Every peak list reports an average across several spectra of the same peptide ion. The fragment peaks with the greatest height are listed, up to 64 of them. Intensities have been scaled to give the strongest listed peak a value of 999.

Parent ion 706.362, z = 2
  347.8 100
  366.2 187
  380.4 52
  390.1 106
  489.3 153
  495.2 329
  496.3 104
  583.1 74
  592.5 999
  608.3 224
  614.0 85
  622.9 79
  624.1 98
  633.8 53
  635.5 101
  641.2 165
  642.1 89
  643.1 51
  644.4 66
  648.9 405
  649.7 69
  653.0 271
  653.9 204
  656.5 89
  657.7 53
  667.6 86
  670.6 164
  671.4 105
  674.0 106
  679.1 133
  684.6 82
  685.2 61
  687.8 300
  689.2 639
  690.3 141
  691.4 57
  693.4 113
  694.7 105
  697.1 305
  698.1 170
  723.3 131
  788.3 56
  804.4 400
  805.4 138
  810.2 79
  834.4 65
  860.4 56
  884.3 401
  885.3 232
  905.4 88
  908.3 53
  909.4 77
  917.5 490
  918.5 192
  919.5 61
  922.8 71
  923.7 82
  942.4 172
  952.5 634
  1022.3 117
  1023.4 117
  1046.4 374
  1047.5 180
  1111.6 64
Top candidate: DIHEIDSLVQSR
Assignment confidence: firm
Also possible: n/a
Formula: C59H98N18O22 | Matched intensity: 50% | Bonds covered: 8 of 11 | Protein: Uncharacterized J domain-containing protein C63.03 (SPCC63.03, Q9Y7T0) | Location: 107-118 | Taxon: Schizosaccharomyces pombe | Residues whose order the peaks leave open: S7-L8, Q10-R12
Peak identities:
  347.8 100 "unassigned"
  366.2 187 "b3"
  380.4 52 "unassigned"
  390.1 106 "y3"
  489.3 153 "y4"
  495.2 329 "b4"
  496.3 104 "b4+i"
  583.1 74 "unassigned"
  592.5 999 "y10^2"
  608.3 224 "b5"
  614.0 85 "unassigned"
  622.9 79 "unassigned"
  624.1 98 "unassigned"
  633.8 53 "unassigned"
  635.5 101 "unassigned"
  641.2 165 "unassigned"
  642.1 89 "unassigned"
  643.1 51 "unassigned"
  644.4 66 "unassigned"
  648.9 405 "y11^2"
  649.7 69 "unassigned"
  653.0 271 "unassigned"
  653.9 204 "unassigned"
  656.5 89 "unassigned"
  657.7 53 "unassigned"
  667.6 86 "unassigned"
  670.6 164 "unassigned"
  671.4 105 "unassigned"
  674.0 106 "unassigned"
  679.1 133 "unassigned"
  684.6 82 "unassigned"
  685.2 61 "unassigned"
  687.8 300 "unassigned"
  689.2 639 "y6"
  690.3 141 "y6+i"
  691.4 57 "unassigned"
  693.4 113 "unassigned"
  694.7 105 "unassigned"
  697.1 305 "p-H2O^2"
  698.1 170 "unassigned"
  723.3 131 "b6"
  788.3 56 "unassigned"
  804.4 400 "y7"
  805.4 138 "y7+i"
  810.2 79 "unassigned"
  834.4 65 "unassigned"
  860.4 56 "unassigned"
  884.3 401 "unassigned"
  885.3 232 "unassigned"
  905.4 88 "b8-H2O"
  908.3 53 "unassigned"
  909.4 77 "unassigned"
  917.5 490 "y8"
  918.5 192 "y8+i"
  919.5 61 "unassigned"
  922.8 71 "unassigned"
  923.7 82 "unassigned"
  942.4 172 "unassigned"
  952.5 634 "unassigned"
  1022.3 117 "unassigned"
  1023.4 117 "unassigned"
  1046.4 374 "y9"
  1047.5 180 "y9+i"
  1111.6 64 "unassigned"

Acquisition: Taxonomy: Schizosaccharomyces pombe. The spectra were recorded with CID fragmentation. MS2 resolution: low (0.5 m/z tolerance).